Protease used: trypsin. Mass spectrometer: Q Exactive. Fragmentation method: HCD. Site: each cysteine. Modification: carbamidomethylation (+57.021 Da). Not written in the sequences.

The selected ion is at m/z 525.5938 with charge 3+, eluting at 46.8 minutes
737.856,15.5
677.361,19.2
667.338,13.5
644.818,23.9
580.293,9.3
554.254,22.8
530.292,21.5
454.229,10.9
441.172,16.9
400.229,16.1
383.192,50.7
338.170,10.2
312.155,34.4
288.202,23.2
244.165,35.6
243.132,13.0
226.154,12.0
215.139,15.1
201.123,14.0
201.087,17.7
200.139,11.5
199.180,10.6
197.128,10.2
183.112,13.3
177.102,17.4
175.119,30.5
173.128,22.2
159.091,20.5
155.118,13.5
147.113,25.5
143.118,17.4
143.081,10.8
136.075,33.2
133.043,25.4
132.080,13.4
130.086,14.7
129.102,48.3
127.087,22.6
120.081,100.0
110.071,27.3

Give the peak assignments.
imm F = 120.081; y1-H2O = 129.102; y2 = 244.165; imm H = 110.071; y1 = 147.113; imm C(cam) = 133.043; b5 = 554.254; y5 = 530.292; y6 = 677.361; b4 = 441.172; y1-NH3 = 130.086; b6 = 667.338; y2-H2O = 226.154

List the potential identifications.
DSTHLICAFANTPK
How sure: confident, 99%